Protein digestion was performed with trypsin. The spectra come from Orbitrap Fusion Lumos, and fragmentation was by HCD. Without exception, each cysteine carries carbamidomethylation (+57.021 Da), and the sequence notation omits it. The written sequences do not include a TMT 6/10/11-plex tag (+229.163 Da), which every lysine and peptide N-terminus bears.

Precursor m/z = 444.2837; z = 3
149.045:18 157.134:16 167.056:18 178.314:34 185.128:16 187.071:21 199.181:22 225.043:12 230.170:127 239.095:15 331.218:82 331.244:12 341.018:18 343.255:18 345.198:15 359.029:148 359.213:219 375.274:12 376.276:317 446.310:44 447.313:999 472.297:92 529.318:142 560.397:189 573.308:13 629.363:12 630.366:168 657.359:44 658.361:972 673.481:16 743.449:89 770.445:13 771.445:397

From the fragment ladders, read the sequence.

Neutral mass 1329.829 Da (precursor m/z 444.2837, 3+).

y series, read from the C-terminus, starting from water plus a proton (19.018):
y1 376.276: +357.258 = K(+229.16)
y2 447.313: +71.037 = A
y3 560.397: +113.084 = L/I
y4 673.481: +113.084 = L/I
Taking the last y ion from MH+ leaves 657.36 = a gap that this step does not resolve

b-ion series, N-terminus onward, starting at 1.007 (a proton):
b1 359.213: +358.206 = E with the terminal +229.16
b2 472.297: +113.084 = L/I
b3 529.318: +57.021 = G
b4 658.361: +129.043 = E
b5 771.445: +113.084 = L/I
Whole peptide (MH+, less water) minus the last b ion: 541.38 = a gap that this step does not resolve

The peptide matched here is EIGELIAK; its mass is calculated as 1329.827 Da. These steps cannot tell L from I.

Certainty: almost certain, 99%
Explained peaks: 157.134 (int(IA-CO)), 185.128 (int(IA)), 187.071 (int(GE)), 230.170 (whole tag), 331.218 (a1), 359.213 (b1), 376.276 (y1), 447.313 (y2), 472.297 (b2), 529.318 (b3), 560.397 (y3), 630.366 (a4), 658.361 (b4), 673.481 (y4), 743.449 (a5), 771.445 (b5)